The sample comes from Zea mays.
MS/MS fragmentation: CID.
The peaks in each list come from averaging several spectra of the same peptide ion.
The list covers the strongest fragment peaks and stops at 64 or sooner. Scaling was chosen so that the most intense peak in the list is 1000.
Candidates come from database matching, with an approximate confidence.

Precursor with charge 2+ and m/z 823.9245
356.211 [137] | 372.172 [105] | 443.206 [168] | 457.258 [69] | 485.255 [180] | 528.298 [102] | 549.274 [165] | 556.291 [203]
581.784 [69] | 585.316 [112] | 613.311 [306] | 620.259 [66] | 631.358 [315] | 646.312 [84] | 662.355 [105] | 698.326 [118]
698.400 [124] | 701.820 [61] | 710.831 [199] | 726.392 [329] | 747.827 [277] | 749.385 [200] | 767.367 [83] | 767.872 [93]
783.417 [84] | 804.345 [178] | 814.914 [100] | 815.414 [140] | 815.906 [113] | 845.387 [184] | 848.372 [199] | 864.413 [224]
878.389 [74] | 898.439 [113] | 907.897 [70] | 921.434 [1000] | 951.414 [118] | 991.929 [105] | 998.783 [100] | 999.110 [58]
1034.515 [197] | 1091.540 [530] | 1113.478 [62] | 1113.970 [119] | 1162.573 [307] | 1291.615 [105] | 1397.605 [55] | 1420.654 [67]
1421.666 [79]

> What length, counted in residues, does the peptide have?
A total of 15 residues.

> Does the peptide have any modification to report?
Yep: carbamidomethylation on C13.

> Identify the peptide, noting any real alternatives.
ILEEAGLGDSLTC[Carbamidomethyl]LR
Probability correct: 99%

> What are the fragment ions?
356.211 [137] [b3] | 372.172 [105] [int(LEE)] | 443.206 [168] [int(LEEA)] | 457.258 [69] [a4] | 485.255 [180] [b4] | 528.298 [102] [a5] | 549.274 [165] [y4] | 556.291 [203] [b5]
581.784 [69] [y11^2] | 585.316 [112] [a6] | 613.311 [306] [b6] | 620.259 [66] [?] | 631.358 [315] [?] | 646.312 [84] [y12^2] | 662.355 [105] [y5] | 698.326 [118] [?]
698.400 [124] [a7] | 701.820 [61] [y13-18^2] | 710.831 [199] [y13^2] | 726.392 [329] [b7] | 747.827 [277] [?] | 749.385 [200] [y6] | 767.367 [83] [y14^2] | 767.872 [93] [y14^2+i]
783.417 [84] [b8] | 804.345 [178] [?] | 814.914 [100] [p-18^2] | 815.414 [140] [p-18^2+i] | 815.906 [113] [p-18^2+2i] | 845.387 [184] [?] | 848.372 [199] [?] | 864.413 [224] [y7]
878.389 [74] [?] | 898.439 [113] [b9] | 907.897 [70] [?] | 921.434 [1000] [y8] | 951.414 [118] [?] | 991.929 [105] [?] | 998.783 [100] [?] | 999.110 [58] [?]
1034.515 [197] [y9] | 1091.540 [530] [y10] | 1113.478 [62] [?] | 1113.970 [119] [?] | 1162.573 [307] [y11] | 1291.615 [105] [y12] | 1397.605 [55] [?] | 1420.654 [67] [y13]
1421.666 [79] [y13+i]

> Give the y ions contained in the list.
y4, y5, y6, y7, y8, y9, y10, y11, y12, y13 and y14.